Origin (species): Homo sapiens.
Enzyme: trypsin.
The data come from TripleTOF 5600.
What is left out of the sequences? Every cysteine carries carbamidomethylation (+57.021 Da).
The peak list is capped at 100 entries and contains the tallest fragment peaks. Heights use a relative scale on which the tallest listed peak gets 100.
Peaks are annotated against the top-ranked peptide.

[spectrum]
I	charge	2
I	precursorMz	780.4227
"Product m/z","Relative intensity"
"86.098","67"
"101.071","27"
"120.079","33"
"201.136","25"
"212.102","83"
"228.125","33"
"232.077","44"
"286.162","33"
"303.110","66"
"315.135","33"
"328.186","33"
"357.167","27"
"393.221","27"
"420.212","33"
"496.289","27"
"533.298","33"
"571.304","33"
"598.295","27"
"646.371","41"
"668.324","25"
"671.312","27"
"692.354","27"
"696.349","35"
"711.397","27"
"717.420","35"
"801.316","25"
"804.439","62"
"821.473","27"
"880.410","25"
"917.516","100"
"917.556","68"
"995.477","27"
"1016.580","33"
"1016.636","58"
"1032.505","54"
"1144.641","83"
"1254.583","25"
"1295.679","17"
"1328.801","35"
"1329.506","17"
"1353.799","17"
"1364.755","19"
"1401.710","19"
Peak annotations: 420.212 = y4; 533.298 = y5; 646.371 = y6; 717.420 = y7; 804.439 = y8; 917.516 = y9; 1016.580 = y10; 1144.641 = y11; 1328.801 = y13; 232.077 = b2; 303.110 = b3; 86.098 = L/I immonium; 101.071 = Q immonium
Interpretation: ACALQVLSAILEGSK (secure)
Modified residues: only the fixed ones
Calculated mass: 1558.8389 Da
Source protein: HEAT repeat-containing protein 6 (HEATR6, Q6AI08)
Position in protein: 475-489
Neutral mass: 1558.831 Da